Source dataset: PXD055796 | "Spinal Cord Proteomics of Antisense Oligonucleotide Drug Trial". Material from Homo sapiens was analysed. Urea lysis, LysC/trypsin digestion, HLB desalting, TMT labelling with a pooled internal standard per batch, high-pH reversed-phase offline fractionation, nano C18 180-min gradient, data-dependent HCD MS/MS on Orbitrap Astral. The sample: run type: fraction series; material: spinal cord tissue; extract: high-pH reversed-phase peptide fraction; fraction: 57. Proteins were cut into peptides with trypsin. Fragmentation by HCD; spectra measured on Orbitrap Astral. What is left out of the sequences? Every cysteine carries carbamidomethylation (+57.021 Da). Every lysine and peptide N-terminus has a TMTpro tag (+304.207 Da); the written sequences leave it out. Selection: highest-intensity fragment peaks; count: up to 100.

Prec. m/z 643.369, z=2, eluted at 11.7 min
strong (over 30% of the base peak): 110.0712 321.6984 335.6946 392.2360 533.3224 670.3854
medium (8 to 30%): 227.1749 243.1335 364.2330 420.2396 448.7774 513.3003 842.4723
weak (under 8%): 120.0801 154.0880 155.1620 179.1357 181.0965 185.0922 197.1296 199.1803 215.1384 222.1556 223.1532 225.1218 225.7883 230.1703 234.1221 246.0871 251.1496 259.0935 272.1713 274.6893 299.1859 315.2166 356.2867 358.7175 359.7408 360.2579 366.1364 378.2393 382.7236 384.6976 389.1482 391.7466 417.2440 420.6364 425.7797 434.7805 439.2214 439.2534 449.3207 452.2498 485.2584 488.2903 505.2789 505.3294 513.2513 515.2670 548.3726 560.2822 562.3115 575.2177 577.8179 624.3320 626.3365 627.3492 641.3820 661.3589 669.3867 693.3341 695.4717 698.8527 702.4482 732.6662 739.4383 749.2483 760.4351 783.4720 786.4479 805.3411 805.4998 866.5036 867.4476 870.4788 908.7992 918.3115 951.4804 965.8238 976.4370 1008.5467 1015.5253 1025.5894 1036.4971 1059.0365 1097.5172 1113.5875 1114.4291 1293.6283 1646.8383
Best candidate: DLHLLEEI, 0.99
Molecular formula: C52[13C]7H97N11[15N]2O18; Intensity explained: 45%; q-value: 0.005; Specificity: one end was not made by the enzyme
Peaks accounted for: 110.0712 is imm. H, 199.1803 is int LL-CO, 223.1532 is int LH-CO, 227.1749 is int LL, 243.1335 is y2-H2O, 251.1496 is int LH, 259.0935 is int EE, 364.2330 is int LHL, 392.2360 is b4++, 420.2396 is b1, 448.7774 is b5++, 485.2584 is y4-H2O, 505.3294 is a2, 513.3003 is b6++, 533.3224 is b2, 577.8179 is b7++, 670.3854 is b3, 783.4720 is b4, 866.5036 is y7, 1025.5894 is b6